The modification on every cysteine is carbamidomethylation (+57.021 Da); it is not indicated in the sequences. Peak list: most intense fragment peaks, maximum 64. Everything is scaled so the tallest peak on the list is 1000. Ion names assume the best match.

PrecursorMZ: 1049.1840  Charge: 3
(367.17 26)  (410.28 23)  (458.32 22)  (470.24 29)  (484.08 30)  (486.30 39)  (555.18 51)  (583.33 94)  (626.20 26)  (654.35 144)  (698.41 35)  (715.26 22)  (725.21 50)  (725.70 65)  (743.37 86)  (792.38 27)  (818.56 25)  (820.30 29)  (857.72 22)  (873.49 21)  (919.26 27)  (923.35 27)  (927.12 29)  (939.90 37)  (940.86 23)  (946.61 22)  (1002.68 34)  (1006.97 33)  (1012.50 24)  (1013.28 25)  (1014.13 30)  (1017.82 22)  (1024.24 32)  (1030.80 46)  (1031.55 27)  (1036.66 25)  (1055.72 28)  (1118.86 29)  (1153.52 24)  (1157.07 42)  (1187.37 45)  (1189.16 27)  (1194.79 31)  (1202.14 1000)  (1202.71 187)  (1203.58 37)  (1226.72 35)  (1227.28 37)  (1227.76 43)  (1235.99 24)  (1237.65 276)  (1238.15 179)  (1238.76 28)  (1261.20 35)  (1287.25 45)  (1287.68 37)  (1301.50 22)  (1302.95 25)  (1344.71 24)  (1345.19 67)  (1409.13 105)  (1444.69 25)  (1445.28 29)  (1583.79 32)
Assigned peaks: [(1583.79, "y15"), (792.38, "y15²⁺"), (927.12, "y17²⁺"), (1055.72, "y20²⁺"), (1153.52, "y22²⁺"), (1202.14, "y23²⁺"), (1237.65, "y24²⁺"), (1287.25, "y25²⁺"), (1344.71, "y26²⁺"), (1409.13, "y27²⁺"), (1444.69, "y28²⁺"), (458.32, "b5"), (743.37, "b8"), (1036.66, "b11"), (555.18, "b6-H2O"), (654.35, "b7-H2O")]
ID: ASVAEDVAPPVGAELRPAVEPEEGEGEALEK (fairly high, 90%)
Modified residues: none; Theoretical neutral mass: 3144.5463 Da; Precursor error: -5.1 ppm; Bond coverage: 10 of 30; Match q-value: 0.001; Observed mass: 3144.530 Da; Order taken from the database: A1-V3, P10-V11, G12-E14, L15-R16, P17-K31

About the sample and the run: The sample was sourced from Prymnesium parvum. The sample: strain: 12B1; material: lyophilized cell pellet; extract: tryptic peptides (urea/SDS lysate). For digestion, trypsin was used. MS2 spectra: CID, acquired on Orbitrap Fusion. Fragment tolerance: 0.5 m/z.